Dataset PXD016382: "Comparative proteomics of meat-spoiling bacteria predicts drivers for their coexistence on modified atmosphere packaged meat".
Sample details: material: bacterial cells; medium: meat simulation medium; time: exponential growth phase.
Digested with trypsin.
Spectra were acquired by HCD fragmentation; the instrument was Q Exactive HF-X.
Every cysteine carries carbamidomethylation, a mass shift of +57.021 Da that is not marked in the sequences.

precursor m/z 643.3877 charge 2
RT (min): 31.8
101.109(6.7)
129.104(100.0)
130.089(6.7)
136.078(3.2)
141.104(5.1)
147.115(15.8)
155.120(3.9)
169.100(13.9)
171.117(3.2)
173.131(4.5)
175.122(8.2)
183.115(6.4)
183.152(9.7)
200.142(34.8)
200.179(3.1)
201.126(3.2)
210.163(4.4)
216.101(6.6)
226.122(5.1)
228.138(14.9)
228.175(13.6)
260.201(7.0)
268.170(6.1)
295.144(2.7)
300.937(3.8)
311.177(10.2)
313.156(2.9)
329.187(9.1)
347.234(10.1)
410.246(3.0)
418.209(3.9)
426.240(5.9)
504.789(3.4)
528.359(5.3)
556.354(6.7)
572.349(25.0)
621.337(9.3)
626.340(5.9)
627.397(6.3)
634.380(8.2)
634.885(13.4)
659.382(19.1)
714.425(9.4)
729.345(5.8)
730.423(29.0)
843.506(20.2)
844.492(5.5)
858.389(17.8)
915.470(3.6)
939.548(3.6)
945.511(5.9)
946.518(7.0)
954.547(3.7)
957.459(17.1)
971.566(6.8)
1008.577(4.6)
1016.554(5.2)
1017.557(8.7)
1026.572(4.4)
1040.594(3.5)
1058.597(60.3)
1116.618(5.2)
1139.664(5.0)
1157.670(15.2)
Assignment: KVSQLASPQSLK
Assignment confidence: 99%
Chemical formula: C56H100N16O18; Calculated monoisotopic mass: 1284.7402 Da; Intensity explained: 67%; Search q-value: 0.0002; Protein: Penicillin-binding protein (CKN69_01585, A0A7Z8D0D1); Species: Carnobacterium divergens; Measured neutral mass: 1284.761 Da
Fragment annotation: 101.11 (a1); 129.10 (y1-H2O); 130.09 (y1-NH3); 147.12 (y1); 173.13 (int. SL-CO); 183.12 (int. SL-H2O); 200.18 (a2); 201.13 (int. SL); 210.16 (b2-H2O); 216.10 (int. SQ); 226.12 (int. PQ); 228.18 (b2); 260.20 (y2); 295.14 (int. SPQ-H2O); 311.18 (int. SQL-H2O); 313.16 (int. SPQ); 329.19 (int. SQL); 347.23 (y3); 426.24 (b4-NH3); 504.79 (b10-H2O++); 528.36 (a5); 556.35 (b5); 572.35 (y5); 627.40 (b6); 634.38 (p-H2O++); 659.38 (y6); 714.43 (b7); 730.42 (y7); 843.51 (y8); 939.55 (b9); 954.55 (y9-NH3); 971.57 (y9); 1026.57 (b10); 1040.59 (y10-H2O); 1058.60 (y10); 1139.66 (b11); 1157.67 (y11)